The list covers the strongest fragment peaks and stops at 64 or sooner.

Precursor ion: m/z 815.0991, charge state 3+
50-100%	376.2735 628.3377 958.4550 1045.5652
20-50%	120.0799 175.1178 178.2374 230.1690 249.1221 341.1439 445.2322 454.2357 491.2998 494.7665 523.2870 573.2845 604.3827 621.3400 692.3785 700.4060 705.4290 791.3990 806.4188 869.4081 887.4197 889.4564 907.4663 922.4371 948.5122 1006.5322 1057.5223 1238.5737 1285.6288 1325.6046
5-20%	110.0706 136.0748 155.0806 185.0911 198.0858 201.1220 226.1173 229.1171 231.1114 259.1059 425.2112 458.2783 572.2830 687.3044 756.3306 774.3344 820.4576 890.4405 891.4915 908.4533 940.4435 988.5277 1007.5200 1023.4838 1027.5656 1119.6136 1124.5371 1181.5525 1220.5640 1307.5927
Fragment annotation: 376.27 (y1); 491.30 (y2); 604.38 (y3); 705.43 (y4); 820.46 (y5); 891.49 (y6); 948.51 (y7); 1045.57 (y8); 523.29 (y8 2+); 425.21 (b4); 572.28 (b5); 687.30 (b6); 774.33 (b7); 887.42 (b8); 958.46 (b9); 1057.52 (b10); 1285.63 (b12); 628.34 (y10-H2O 2+); 756.33 (b7-H2O); 869.41 (b8-H2O); 940.44 (b9-H2O); 155.08 (int PG); 201.12 (int VT); 226.12 (int PGA); 229.12 (int ID); 341.14 (int PGAD); 110.07 (immonium H); 120.08 (immonium F); 230.17 (whole tag)
Call: SVTHFDSLAVIDIPGADTLDK[TMT6plex] - 99%
Formula: C106[13C]4H176N25[15N]O36 | Monoisotopic mass: 2442.2845 Da | Intensity explained: 51% | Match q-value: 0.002 | Species: Felis catus | Measured neutral mass: 2442.275 Da | Residues the ladder does not order: S1-H4, I11-D12

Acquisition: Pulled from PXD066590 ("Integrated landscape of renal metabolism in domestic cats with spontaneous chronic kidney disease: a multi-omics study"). The sample was taken from Felis catus. The sample: material: kidney cortex. Peptides were produced with trypsin as the protease. Tandem mass spectra were obtained on Orbitrap Fusion Lumos.